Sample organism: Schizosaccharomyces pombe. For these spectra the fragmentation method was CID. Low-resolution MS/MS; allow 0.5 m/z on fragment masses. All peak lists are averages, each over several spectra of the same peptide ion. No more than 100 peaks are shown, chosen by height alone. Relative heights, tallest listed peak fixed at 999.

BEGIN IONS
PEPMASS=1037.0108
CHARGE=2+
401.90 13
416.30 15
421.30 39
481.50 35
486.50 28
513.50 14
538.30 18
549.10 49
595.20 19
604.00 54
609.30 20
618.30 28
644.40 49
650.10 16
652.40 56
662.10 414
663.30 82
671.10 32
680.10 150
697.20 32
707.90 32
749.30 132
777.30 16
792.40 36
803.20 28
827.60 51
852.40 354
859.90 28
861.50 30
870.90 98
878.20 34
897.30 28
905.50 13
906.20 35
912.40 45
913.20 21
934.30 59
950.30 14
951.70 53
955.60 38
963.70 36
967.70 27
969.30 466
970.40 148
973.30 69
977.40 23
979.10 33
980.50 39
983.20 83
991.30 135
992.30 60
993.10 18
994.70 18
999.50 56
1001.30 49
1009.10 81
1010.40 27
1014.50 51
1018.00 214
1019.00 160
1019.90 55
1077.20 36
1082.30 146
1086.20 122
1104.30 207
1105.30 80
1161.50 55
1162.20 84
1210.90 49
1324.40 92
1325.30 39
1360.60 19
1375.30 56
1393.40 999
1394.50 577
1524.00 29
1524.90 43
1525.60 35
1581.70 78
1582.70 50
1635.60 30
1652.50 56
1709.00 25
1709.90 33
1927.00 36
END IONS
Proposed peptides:
- GLYTGGMPTLIGYSLQGC(cam)GK 99%
PTMs: carbamidomethylation on C18
Molecular formula: C91H145N23O28S2
Intensity explained: 60%
Bonds covered: 10 of 19
Organism: Schizosaccharomyces pombe
Residues the ladder does not order: G1-Y3, T4-G5, G6-M7, P8-T9, L15-Q16, G17-K20
Assigned peaks:
y6	662.10
b7	680.10
y13++	697.20
y7	749.30
y17++	870.90
b9	878.20
y8	912.40
y9	969.30
y9 M+1	970.40
b10-H2O	973.30
b10	991.30
b10 M+1	992.30
y10	1082.30
b11-H2O	1086.20
b11	1104.30
b11 M+1	1105.30
b12	1161.50
b13	1324.40
b13 M+1	1325.30
y13	1393.40
y13 M+1	1394.50
y15	1581.70
y15 M+1	1582.70
b16-NH3	1635.60
b16	1652.50